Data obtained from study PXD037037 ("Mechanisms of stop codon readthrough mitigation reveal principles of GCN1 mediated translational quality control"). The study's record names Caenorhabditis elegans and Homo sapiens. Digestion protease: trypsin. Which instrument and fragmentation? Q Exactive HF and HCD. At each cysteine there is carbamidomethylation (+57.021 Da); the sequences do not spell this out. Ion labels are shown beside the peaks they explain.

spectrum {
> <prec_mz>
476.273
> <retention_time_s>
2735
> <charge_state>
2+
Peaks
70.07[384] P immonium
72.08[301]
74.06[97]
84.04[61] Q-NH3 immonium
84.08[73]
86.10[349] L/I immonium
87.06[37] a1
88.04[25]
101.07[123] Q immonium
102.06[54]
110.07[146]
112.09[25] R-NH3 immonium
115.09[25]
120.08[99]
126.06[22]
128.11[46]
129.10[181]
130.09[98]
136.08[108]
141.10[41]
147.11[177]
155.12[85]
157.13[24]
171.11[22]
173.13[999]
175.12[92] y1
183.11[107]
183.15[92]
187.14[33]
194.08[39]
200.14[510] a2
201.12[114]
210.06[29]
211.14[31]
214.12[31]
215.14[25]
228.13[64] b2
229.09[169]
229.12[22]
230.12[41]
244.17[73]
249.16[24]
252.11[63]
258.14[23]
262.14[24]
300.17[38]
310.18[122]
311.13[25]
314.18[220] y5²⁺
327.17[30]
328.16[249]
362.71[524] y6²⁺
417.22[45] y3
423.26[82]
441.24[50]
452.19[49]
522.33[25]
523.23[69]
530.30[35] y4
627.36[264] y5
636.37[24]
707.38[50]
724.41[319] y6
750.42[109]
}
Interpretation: NLPPIQNR
ID confidence: 98%
Also possible: none
Share of listed intensity explained: 40%
Bond coverage: 5 of 7
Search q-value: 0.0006
Order taken from the database: N1-L2, Q6-N7